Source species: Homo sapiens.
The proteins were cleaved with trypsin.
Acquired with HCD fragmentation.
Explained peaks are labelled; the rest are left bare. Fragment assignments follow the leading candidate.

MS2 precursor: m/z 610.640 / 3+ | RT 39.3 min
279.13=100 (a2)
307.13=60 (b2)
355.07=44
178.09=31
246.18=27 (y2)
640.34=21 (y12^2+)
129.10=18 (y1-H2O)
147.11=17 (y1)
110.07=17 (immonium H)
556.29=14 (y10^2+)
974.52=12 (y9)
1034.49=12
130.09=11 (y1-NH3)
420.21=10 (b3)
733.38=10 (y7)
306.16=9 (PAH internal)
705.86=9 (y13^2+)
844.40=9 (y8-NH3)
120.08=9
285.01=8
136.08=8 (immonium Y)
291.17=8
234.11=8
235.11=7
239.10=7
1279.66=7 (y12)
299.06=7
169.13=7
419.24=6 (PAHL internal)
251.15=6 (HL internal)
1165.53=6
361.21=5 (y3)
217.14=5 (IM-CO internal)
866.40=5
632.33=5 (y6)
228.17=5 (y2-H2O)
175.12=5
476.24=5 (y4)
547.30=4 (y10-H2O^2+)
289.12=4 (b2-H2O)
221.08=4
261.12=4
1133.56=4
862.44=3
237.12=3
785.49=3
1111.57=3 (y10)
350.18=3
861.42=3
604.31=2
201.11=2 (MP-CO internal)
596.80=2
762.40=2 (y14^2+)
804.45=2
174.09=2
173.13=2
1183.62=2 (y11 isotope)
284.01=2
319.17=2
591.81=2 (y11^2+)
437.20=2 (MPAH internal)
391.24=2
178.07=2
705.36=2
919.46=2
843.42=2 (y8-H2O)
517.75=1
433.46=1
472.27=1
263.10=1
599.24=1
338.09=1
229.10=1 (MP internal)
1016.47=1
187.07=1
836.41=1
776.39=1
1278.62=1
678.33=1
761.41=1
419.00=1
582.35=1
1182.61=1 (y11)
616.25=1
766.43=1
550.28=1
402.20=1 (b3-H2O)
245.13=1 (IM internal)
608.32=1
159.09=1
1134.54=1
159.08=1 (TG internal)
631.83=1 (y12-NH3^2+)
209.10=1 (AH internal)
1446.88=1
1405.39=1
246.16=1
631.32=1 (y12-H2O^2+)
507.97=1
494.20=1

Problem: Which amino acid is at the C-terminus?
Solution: Lysine, symbol K.

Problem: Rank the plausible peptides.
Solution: [+42.0106]-TYIMPAHLQTGVDDVK
How sure: confident

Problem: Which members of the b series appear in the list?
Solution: b2 and b3.

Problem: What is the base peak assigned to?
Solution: The peak at m/z 279.13 comes from a2, that is, the first 2 residues (TY), charge 1+, minus CO.